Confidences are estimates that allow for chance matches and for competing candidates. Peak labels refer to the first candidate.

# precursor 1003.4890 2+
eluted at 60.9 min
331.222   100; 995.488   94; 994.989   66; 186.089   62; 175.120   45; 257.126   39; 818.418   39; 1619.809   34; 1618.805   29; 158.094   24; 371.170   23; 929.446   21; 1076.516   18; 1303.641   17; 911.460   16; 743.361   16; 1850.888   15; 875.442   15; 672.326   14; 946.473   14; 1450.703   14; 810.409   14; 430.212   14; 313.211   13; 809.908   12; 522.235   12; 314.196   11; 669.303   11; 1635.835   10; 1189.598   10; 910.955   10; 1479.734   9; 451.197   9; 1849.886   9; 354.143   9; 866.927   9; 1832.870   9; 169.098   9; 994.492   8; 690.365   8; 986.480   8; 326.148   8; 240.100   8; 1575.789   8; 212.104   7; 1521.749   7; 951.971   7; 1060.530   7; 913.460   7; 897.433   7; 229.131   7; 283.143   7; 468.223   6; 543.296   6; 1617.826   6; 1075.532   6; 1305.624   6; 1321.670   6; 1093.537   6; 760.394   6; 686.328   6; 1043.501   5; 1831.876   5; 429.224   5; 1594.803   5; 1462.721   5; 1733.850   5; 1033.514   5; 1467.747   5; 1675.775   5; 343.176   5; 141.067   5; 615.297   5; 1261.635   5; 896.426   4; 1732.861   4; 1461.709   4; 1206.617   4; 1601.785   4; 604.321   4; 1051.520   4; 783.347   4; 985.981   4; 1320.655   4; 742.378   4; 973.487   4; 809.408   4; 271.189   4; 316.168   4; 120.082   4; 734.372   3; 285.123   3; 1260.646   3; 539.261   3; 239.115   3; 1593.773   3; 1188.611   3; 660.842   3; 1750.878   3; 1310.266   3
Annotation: 175.120 [y1 +R], 331.222 [y2 +R], 760.394 [y6], 946.473 [y7 +W], 1093.537 [y8 +F], 1206.617 [y9 +L], 1320.655 [y10 +N], 660.842 [y10(2+)], 1467.747 [y11 +F], 734.372 [y11(2+)], 1635.835 [y13 +PA], 818.418 [y13(2+)], 875.442 [y14(2+) +N], 910.955 [y15(2+) +A], 186.089 [b2 +NA], 257.126 [b3 +A], 371.170 [b4 +N], 468.223 [b5 +P], 539.261 [b6 +A], 686.328 [b7 +F], 913.460 [b9 +NL], 1060.530 [b10 +F], 1675.775 [b15], 1831.876 [b16 +R], 313.211 [y2-H2O], 314.196 [y2-NH3], 429.224 [y3-NH3], 615.297 [y4-NH3], 672.326 [y5-NH3], 742.378 [y6-H2O], 743.361 [y6-NH3], 929.446 [y7-NH3], 1075.532 [y8-H2O], 1076.516 [y8-NH3], 1188.611 [y9-H2O], 1189.598 [y9-NH3], 1303.641 [y10-NH3], 1450.703 [y11-NH3], 1521.749 [y12-NH3], 1617.826 [y13-H2O], 1618.805 [y13-NH3], 809.408 [y13-H2O(2+)], 809.908 [y13-NH3(2+)], 1732.861 [y14-NH3], 866.927 [y14-NH3(2+)], 239.115 [b3-H2O], 240.100 [b3-NH3], 354.143 [b4-NH3], 451.197 [b5-NH3], 522.235 [b6-NH3], 669.303 [b7-NH3], 783.347 [b8-NH3], 896.426 [b9-NH3], 1043.501 [b10-NH3], 158.094 [a2], 229.131 [a3], 343.176 [a4], 994.492 [p-H2O(2+)], 994.989 [p-NH3(2+)], 169.098 [int(PA)], 212.104 [int(NP)], 283.143 [int(ANP)], 316.168 [int(PAF)], 430.212 [int(NPAF)], 543.296 [int(PAFNL)], 690.365 [int(PAFNLF)], 120.082 [immonium F], 810.409 [y13-NH3(2+) 13C], 911.460 [y15(2+) 13C], 995.488 [p-NH3(2+) 13C], 1321.670 [y10 13C], 1619.809 [y13-NH3 13C], 1733.850 [y14-NH3 13C], 1832.870 [b16 13C]
Suggested sequence: NAANPAFNLFWAGWDRR
Probability correct: 99%
Theoretical neutral mass: 2004.9707 Da | Mass error: -3.6 ppm | Explained intensity: 88% | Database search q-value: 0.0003 | Protein match: Protease 1 (P15636) | Order not shown by the fragments: N1-A2, A12-D15

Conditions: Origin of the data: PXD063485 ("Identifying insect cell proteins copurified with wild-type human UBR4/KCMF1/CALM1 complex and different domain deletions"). The sample originates from Trichoplusia ni. Digest: trypsin. Tandem mass spectra were obtained on Orbitrap Exploris 480 by means of HCD fragmentation.